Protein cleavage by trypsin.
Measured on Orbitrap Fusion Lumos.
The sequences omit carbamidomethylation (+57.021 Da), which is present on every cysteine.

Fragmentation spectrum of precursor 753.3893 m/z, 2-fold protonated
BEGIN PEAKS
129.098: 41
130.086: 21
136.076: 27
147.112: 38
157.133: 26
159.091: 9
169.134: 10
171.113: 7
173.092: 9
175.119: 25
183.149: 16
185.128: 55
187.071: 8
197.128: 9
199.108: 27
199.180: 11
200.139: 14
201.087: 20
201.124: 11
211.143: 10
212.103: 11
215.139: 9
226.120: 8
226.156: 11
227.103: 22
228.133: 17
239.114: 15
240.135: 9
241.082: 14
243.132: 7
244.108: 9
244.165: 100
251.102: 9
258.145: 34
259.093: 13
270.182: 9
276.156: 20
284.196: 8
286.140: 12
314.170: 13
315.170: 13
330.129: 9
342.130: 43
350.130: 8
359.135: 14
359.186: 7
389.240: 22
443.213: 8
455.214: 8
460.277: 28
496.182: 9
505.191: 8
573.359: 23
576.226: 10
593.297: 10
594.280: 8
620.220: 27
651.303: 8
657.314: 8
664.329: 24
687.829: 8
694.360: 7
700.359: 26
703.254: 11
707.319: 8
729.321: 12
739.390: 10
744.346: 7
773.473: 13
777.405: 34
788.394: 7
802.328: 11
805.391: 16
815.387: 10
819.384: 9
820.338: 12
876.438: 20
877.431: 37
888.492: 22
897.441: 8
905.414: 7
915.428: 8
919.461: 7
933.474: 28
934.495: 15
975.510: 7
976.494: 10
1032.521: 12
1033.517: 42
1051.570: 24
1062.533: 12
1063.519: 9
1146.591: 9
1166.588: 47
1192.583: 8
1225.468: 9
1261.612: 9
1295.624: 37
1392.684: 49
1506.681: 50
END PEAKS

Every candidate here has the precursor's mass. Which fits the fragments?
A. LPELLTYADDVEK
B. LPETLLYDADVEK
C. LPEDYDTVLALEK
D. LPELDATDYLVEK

Answer: C

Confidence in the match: 0.99
Ions assigned: y1 = 147.112, y2 = 276.156, y3 = 389.240, y4 = 460.277, y5 = 573.359, y7 = 773.473, y8 = 888.492, y9 = 1051.570, y10 = 1166.588, y11 = 1295.624, y12 = 1392.684, b2 = 211.143, b4 = 455.214, y1-NH3 = 130.086, y2-H2O = 258.145, a2 = 183.149, internal VLA = 284.196, internal ALE = 314.170, internal PED = 342.130, internal PEDY = 505.191, internal PEDYD = 620.220, immonium Y = 136.076